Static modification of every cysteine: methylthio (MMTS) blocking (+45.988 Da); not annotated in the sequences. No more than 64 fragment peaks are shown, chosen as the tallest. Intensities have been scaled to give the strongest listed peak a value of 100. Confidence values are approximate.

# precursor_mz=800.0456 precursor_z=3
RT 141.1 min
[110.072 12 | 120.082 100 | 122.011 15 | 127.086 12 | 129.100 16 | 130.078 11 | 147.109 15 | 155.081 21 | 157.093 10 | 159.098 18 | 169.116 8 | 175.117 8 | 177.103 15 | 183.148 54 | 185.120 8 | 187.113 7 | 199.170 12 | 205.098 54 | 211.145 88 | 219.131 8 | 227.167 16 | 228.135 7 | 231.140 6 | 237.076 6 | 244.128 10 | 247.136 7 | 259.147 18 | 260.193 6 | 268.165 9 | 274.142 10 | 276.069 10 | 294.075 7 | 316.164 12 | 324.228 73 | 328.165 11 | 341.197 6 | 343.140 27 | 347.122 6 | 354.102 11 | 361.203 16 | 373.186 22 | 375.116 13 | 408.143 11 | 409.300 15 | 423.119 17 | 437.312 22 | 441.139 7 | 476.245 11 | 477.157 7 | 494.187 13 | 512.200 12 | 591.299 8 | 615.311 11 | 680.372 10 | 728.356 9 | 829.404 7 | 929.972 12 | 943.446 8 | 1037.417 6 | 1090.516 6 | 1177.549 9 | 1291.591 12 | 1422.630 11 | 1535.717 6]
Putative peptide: FGCSVPLLLMNSFNTHDDTLK
Conf.: 0.99
Formula: C105H164N26O32S3
Monoisotopic mass: 2397.1167 Da
Mass error: -0.7 ppm
Matched intensity: 37%
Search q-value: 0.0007
Precursor neutral mass: 2397.115 Da
Marked peaks: {"591.299": "y5", "728.356": "y6", "829.404": "y7", "943.446": "y8", "1090.516": "y9", "1177.549": "y10", "1291.591": "y11", "1422.630": "y12", "1535.717": "y13", "929.972": "y16(2+)", "205.098": "b2", "423.119": "b4-H2O", "177.103": "a2", "324.228": "int PLL", "437.312": "int PLLL", "110.072": "immonium H", "120.082": "immonium F"}

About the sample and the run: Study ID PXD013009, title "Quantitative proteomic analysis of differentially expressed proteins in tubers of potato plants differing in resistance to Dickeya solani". Sampled organism(s): Solanum tuberosum. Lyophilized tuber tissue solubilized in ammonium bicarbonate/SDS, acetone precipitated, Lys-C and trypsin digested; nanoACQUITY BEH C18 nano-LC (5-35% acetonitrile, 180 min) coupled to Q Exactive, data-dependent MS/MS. Experimental condition: material: tuber tissue. Cleaved with trypsin. Measured on Q Exactive.